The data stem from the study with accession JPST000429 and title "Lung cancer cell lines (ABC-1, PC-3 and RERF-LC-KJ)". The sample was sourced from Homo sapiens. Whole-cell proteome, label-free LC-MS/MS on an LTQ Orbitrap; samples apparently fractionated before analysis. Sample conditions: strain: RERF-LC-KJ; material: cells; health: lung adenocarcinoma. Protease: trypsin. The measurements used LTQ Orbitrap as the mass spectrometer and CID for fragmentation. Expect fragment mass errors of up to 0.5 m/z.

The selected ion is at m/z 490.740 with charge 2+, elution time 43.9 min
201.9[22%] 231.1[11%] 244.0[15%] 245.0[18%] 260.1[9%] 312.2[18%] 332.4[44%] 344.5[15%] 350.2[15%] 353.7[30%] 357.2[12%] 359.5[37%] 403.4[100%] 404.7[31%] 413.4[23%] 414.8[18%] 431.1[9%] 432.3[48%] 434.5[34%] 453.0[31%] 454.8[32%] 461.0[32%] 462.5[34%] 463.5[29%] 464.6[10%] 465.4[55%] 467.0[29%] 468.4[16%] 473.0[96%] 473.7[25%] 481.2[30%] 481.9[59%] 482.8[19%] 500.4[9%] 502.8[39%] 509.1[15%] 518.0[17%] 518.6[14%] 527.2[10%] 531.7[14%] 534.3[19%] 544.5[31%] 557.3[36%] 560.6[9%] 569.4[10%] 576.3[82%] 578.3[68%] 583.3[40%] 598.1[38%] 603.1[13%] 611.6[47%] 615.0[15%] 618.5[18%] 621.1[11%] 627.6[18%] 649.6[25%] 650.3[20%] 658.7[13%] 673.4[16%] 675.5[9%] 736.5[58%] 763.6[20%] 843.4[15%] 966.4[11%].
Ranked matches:
- DESFVIDR (prob. 95%)
Share of listed intensity explained: 21%
Assigned peaks:
- y3, 403.4
- y5, 649.6
- y6, 736.5
- b3, 332.4
- b5, 578.3
- b6-H2O, 673.4
- parent-H2O(2+), 481.9